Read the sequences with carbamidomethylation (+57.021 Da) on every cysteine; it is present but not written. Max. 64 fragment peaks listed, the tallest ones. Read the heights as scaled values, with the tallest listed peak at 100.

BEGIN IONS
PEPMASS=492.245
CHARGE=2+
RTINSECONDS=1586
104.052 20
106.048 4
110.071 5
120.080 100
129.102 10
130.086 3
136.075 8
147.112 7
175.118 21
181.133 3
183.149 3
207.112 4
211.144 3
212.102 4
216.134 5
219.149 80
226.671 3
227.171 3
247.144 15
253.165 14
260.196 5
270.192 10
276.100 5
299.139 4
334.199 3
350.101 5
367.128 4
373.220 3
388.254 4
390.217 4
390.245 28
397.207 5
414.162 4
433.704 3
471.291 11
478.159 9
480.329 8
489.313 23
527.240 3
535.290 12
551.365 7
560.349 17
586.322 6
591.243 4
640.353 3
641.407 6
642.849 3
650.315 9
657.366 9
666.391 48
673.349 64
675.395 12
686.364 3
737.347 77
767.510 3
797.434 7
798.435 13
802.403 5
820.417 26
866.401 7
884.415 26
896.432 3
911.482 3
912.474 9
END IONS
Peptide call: VFSDM[Oxidation]QLK - high
Modified residues: oxidation on M5
Explained intensity: 60%
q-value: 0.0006
Source protein: Efflux transporter, RND family, MFP subunit (Fjoh_3228, A5FEW7)
Position in protein: 141-148
Neutral mass: 982.475 Da
Stretches of unproven order: none
Identified fragments: {"147.11": "y1+", "260.20": "y2+", "388.25": "y3+", "535.29": "y4+", "650.32": "y5+", "737.35": "y6+", "884.42": "y7+", "247.14": "b2+", "129.10": "y1-H2O+", "130.09": "y1-NH3+", "471.29": "y4-CH4SO+", "673.35": "y6-CH4SO+", "820.42": "y7-CH4SO+", "866.40": "y7-H2O+", "433.70": "y7-H2O++", "219.15": "a2+", "276.10": "int. M[Oxidation]Q", "350.10": "int. SDM[Oxidation]", "478.16": "int. SDM[Oxidation]Q", "104.05": "imm. M", "120.08": "imm. F"}
Probable co-eluting peptide: IRPLADMNAVSKR, 3+, precursor 490.94. Ions: y1+ 175.12, b2+ 270.19, y3+ 390.25, b4+ 480.33, y4+ 489.31, b5+ 551.37, y5+ 560.35, b6+ 666.39, b7+ 797.43

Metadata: The material is from Flavobacterium johnsoniae UW101. Recorded for this sample: strain: UW101; extract: SDS-PAGE gel bands, trypsin digest. The protease here was trypsin. Tandem mass spectra were obtained on Orbitrap Fusion Lumos.